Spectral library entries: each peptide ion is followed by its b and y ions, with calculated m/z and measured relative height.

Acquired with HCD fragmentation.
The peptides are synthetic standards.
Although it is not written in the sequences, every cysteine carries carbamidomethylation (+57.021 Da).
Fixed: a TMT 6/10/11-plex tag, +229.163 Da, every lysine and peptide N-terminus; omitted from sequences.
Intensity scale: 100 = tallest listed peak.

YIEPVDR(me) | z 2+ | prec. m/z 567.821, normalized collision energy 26
189.135	100	y1
304.162	2	y2
393.234	20	b1
500.283	33	y4
506.318	11	b2
629.325	6	y5
635.360	35	b3
742.409	8	y6
831.481	5	b5
946.508	32	b6

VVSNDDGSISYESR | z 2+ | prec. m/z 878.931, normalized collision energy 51
175.119	58	y1
262.151	57	y2
329.239	100	b1
391.194	4	y3
428.307	38	b2
515.339	15	b3
554.257	4	y4
629.382	8	b4
641.289	3	y5
744.409	10	b5
754.373	1	y6
841.405	1	y7
859.436	8	b6
898.427	6	y8
916.457	5	b7
1003.489	2	b8

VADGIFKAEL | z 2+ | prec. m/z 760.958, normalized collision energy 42
329.239	72	b1
400.276	30	b2
515.303	100	b3
572.324	54	b4
595.371	18	b7^2
630.889	9	b8^2
685.408	51	b5
689.440	23	y4
695.411	8	b9^2
832.477	19	b6
836.508	22	y5
949.592	3	y6
1006.613	28	y7
1121.640	5	y8
1192.677	11	y9

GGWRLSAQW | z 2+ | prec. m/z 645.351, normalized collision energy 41
205.097	38	y1
287.192	15	b1
343.700	54	b4^2
344.213	33	b2
443.758	26	b6^2
479.277	21	b7^2
530.292	95	b3
543.306	28	b8^2
686.394	5	b4
760.410	15	y6
946.489	100	y7
957.547	13	b7
1003.511	10	y8

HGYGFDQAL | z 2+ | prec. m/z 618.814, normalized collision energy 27
132.102	5	y1
203.139	8	y2
322.671	2	b4^2
331.198	3	y3
367.229	6	b1
396.206	4	b5^2
424.251	3	b2
446.225	1	y4
453.719	43	b6^2
517.748	100	b7^2
553.267	53	b8^2
587.314	8	b3
644.335	6	b4
791.404	8	b5
906.431	14	b6
1034.489	5	b7
1105.526	1	b8